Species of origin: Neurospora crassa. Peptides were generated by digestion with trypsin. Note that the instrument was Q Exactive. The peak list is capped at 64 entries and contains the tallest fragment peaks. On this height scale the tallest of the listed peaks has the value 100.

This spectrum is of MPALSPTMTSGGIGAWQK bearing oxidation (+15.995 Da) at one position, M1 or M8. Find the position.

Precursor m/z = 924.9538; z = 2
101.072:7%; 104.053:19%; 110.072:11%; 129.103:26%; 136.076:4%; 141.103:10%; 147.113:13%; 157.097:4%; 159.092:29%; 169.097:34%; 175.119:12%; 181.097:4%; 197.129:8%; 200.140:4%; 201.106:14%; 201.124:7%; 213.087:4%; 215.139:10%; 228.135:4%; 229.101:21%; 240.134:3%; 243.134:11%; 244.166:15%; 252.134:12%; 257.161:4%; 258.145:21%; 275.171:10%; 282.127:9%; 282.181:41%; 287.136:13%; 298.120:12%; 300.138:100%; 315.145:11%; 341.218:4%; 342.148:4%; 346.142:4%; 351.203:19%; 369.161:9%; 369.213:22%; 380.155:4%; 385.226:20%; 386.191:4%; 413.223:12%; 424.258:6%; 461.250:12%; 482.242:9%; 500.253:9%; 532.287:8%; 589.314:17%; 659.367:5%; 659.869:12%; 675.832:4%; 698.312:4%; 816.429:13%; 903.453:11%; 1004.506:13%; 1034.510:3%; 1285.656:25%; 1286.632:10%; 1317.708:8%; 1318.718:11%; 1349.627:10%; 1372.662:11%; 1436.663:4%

Judged by b(2) at 229.101, b(3) at 300.138 and b(4) at 413.223, the fit is to M8 and not to M1. The location is M8: MPALSPTM[Oxidation]TSGGIGAWQK.

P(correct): 99%
Fragment assignments: 101.072 imm(Q), 104.053 imm(M), 129.103 y(1)-H2O, 141.103 internal PA-CO, 147.113 y(1), 159.092 imm(W), 169.097 internal PA, 201.106 a(2), 201.124 internal LS, 228.135 internal GGI, 229.101 b(2), 257.161 y(2)-H2O, 258.145 y(2)-NH3, 275.171 y(2), 282.127 b(3)-H2O, 282.181 internal PAL, 300.138 b(3), 315.145 internal WQ, 346.142 internal PTM[Oxidation], 369.213 internal PALS, 385.226 a(4), 413.223 b(4), 461.250 y(3), 482.242 b(5)-H2O, 500.253 b(5), 532.287 y(4), 589.314 y(5), 816.429 y(8), 903.453 y(9), 1004.506 y(10), 1285.656 y(13)-CH4SO, 1349.627 y(13), 1436.663 y(14)